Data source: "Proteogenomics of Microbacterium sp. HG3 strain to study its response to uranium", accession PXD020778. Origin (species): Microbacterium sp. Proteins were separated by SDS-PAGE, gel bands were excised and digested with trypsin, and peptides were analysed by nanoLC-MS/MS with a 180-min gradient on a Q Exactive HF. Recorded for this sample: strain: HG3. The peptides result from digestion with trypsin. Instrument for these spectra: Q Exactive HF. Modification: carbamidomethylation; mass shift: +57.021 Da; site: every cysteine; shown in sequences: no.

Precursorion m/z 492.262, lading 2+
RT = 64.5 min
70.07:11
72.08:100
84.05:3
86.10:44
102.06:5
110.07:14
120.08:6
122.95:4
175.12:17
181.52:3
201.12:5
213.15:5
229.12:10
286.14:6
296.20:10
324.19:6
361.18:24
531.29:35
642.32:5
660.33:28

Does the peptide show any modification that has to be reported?
Yes. To be listed: cyclisation to pyroglutamate on the N-terminus.

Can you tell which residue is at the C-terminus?
That is arginine (R).

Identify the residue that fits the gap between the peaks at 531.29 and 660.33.
Observed difference: 129.04. Matching residue: glutamate (E). Residue mass: 129.04.

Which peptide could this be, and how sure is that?
[Gln->pyro-Glu]-QLVEGIGER (high, 99%)

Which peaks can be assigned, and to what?
72.08 [imm(V)] | 84.05 [a1] | 86.10 [imm(L/I)] | 102.06 [imm(E)] | 175.12 [y1] | 201.12 [int(VE-CO)] | 229.12 [int(VE)] | 286.14 [int(VEG)] | 296.20 [a3] | 324.19 [b3] | 361.18 [y3] | 531.29 [y5] | 642.32 [y6-H2O] | 660.33 [y6]

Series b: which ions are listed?
b3.